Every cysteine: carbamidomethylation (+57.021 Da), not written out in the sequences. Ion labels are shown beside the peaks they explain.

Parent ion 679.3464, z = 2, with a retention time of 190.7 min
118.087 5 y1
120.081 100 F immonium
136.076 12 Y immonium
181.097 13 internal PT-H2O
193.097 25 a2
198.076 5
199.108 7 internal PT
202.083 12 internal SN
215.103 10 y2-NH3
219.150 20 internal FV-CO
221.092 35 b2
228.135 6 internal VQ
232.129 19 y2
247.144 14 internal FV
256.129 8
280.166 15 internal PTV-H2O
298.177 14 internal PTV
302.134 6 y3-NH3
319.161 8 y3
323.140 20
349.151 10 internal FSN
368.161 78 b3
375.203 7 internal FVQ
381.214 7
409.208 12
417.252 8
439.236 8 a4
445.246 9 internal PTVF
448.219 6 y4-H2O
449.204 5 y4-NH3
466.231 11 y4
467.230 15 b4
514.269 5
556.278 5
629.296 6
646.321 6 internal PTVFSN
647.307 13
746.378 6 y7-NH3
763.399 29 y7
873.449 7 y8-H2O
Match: GYFVQPTVFSNV
P(correct): 0.99
Modifications: none; Monoisotopic mass: 1356.6714 Da; Error: +5.0 ppm; Matched intensity: 85%; Source protein: Aldehyde dehydrogenase 1A1 (ALDH1A1, P00352)

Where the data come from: Sample origin: Homo sapiens. Conditions of this sample: method: Q Exactive, LC-MS/MS. The peptide ions were fragmented by HCD.